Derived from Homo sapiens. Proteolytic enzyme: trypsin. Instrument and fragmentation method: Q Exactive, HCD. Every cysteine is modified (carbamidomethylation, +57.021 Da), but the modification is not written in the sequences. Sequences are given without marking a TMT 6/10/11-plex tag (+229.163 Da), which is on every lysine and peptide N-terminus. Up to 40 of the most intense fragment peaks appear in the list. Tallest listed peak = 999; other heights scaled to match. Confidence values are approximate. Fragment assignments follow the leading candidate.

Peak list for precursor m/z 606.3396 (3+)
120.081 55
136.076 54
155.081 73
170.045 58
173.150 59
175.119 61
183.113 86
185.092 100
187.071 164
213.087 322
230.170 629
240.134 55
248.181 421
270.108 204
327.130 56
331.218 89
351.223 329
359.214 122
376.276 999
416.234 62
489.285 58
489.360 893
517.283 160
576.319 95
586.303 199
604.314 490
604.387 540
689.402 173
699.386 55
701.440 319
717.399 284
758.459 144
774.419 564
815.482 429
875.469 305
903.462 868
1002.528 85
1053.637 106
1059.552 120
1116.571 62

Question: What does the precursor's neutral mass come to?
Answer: The calculation (m/z − 1.00728) × 3 returns 1815.997 Da.

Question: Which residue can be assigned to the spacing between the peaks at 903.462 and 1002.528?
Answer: gap=99.066; residue=valine (V); residue mass=99.068

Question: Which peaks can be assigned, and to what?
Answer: 376.276 = y1 +K, 489.360 = y2 +L, 604.387 = y3 +D, 701.440 = y4 +P, 351.223 = y4++, 758.459 = y5 +G, 815.482 = y6 +G, 359.214 = b1 +E, 416.234 = b2 +G, 517.283 = b3 +T, 604.314 = b4 +S, 717.399 = b5 +L, 774.419 = b6 +G, 903.462 = b7 +E, 1002.528 = b8 +V, 1059.552 = b9 +G, 1116.571 = b10 +G, 586.303 = b4-H2O, 699.386 = b5-H2O, 331.218 = a1, 489.285 = a3, 576.319 = a4, 689.402 = a5, 875.469 = a7, 155.081 = internal-GP, 185.092 = internal-PD-CO, 187.071 = internal-GE, 213.087 = internal-PD, 270.108 = internal-GPD, 327.130 = internal-GGPD, 230.170 = whole tag

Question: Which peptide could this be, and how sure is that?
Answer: EGTSLGEVGGPDLK [high]

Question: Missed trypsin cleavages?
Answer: It has none.

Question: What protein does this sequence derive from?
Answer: Nidogen-2 (NID2, Q14112), residues 367 to 380.

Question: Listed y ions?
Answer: y1, y2, y3, y4, y5 and y6.